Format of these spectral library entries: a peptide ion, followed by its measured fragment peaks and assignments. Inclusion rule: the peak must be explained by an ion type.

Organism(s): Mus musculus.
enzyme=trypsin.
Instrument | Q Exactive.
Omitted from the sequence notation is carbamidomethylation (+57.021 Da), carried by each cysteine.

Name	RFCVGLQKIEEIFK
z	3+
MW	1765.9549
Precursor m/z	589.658
101.07: 0.135 (Q immonium)
102.06: 0.043 (E immonium)
120.08: 0.573 (F immonium)
129.10: 1.000 (y(1)-H2O)
130.09: 0.250 (y(1)-NH3)
147.11: 0.419 (y(1))
215.14: 0.040 (int(IE-CO))
232.61: 0.033 (b(3) 2+)
243.13: 0.033 (int(IE))
259.09: 0.052 (int(EE))
276.17: 0.034 (y(2)-H2O)
294.18: 0.263 (y(2))
372.18: 0.199 (int(IEE))
464.21: 0.196 (b(3))
535.28: 0.062 (a(4))
551.81: 0.061 (b(9) 2+)
563.27: 0.177 (b(4))
616.33: 0.053 (b(10) 2+)
620.30: 0.996 (b(5))
665.35: 0.340 (y(5))
705.39: 0.491 (a(6))
733.38: 0.856 (b(6))
778.43: 0.461 (y(6))
833.45: 0.096 (a(7))
861.44: 0.804 (b(7))
906.53: 0.369 (y(7))
989.53: 0.185 (b(8))
1017.56: 0.070 (y(8)-NH3)
1360.70: 0.140 (b(11))
//
How sure: 99%

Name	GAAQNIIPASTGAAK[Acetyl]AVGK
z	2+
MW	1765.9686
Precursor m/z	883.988
101.07: 0.018 (a(2))
200.10: 0.085 (b(3))
228.13: 0.035 (int(NI))
303.20: 0.017 (y(3))
314.14: 0.028 (int(AQN))
328.16: 0.019 (b(4))
356.19: 0.032 (int(QNI))
374.24: 0.026 (y(4))
425.18: 0.033 (b(5)-NH3)
427.23: 0.036 (int(AQNI))
442.20: 0.021 (b(5))
485.23: 0.021 (int(PASTGA))
538.26: 0.098 (b(6)-NH3)
544.34: 0.021 (y(5))
555.29: 0.081 (b(6))
668.37: 0.037 (b(7))
931.52: 0.032 (y(10))
1099.61: 1.000 (y(12))
1212.69: 0.166 (y(13))
//
How sure: 99%